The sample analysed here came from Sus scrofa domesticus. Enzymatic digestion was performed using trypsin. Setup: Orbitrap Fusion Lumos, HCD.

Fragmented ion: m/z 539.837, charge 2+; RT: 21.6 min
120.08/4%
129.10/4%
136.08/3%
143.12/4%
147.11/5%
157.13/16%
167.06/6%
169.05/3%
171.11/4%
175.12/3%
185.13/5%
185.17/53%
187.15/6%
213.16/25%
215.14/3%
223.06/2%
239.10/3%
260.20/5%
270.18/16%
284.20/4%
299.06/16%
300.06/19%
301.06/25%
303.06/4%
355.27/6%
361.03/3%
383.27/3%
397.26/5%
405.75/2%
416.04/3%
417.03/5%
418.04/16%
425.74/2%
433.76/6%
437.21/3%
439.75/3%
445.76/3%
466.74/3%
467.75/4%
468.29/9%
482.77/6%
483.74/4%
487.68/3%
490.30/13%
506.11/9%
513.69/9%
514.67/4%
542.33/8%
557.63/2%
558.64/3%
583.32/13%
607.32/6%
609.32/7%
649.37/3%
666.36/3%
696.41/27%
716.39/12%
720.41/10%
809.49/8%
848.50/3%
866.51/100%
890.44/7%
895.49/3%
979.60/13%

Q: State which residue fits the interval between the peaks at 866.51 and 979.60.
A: That is a gap of 113.09, so it matches leucine or isoleucine (L/I) (residue mass 113.08).

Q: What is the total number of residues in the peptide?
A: 10 residues.

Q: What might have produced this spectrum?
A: VLGLLDAHLK (99%)

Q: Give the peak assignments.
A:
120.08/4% [n/a]
129.10/4% [y1-H2O]
136.08/3% [n/a]
143.12/4% [internal LG-CO]
147.11/5% [y1]
157.13/16% [n/a]
167.06/6% [n/a]
169.05/3% [n/a]
171.11/4% [internal LG]
175.12/3% [n/a]
185.13/5% [n/a]
185.17/53% [a2]
187.15/6% [n/a]
213.16/25% [b2]
215.14/3% [n/a]
223.06/2% [n/a]
239.10/3% [n/a]
260.20/5% [y2]
270.18/16% [b3]
284.20/4% [internal LGL]
299.06/16% [n/a]
300.06/19% [n/a]
301.06/25% [n/a]
303.06/4% [n/a]
355.27/6% [a4]
361.03/3% [n/a]
383.27/3% [b4]
397.26/5% [y3]
405.75/2% [n/a]
416.04/3% [n/a]
417.03/5% [n/a]
418.04/16% [n/a]
425.74/2% [n/a]
433.76/6% [y8^2]
437.21/3% [internal LDAH]
439.75/3% [n/a]
445.76/3% [n/a]
466.74/3% [n/a]
467.75/4% [n/a]
468.29/9% [y4]
482.77/6% [n/a]
483.74/4% [n/a]
487.68/3% [n/a]
490.30/13% [y9^2]
506.11/9% [n/a]
513.69/9% [n/a]
514.67/4% [n/a]
542.33/8% [n/a]
557.63/2% [n/a]
558.64/3% [n/a]
583.32/13% [y5]
607.32/6% [n/a]
609.32/7% [n/a]
649.37/3% [n/a]
666.36/3% [n/a]
696.41/27% [y6]
716.39/12% [n/a]
720.41/10% [n/a]
809.49/8% [y7]
848.50/3% [y8-H2O]
866.51/100% [y8]
890.44/7% [n/a]
895.49/3% [n/a]
979.60/13% [y9]

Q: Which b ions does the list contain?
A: b2, b3 and b4.

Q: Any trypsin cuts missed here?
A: Count: 0.

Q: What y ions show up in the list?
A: y1, y2, y3, y4, y5, y6, y7, y8 and y9.

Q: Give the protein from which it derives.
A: Elongation factor 1-gamma (EEF1G, Q29387), residues 133 to 142; number of other genes with the same peptide: 9.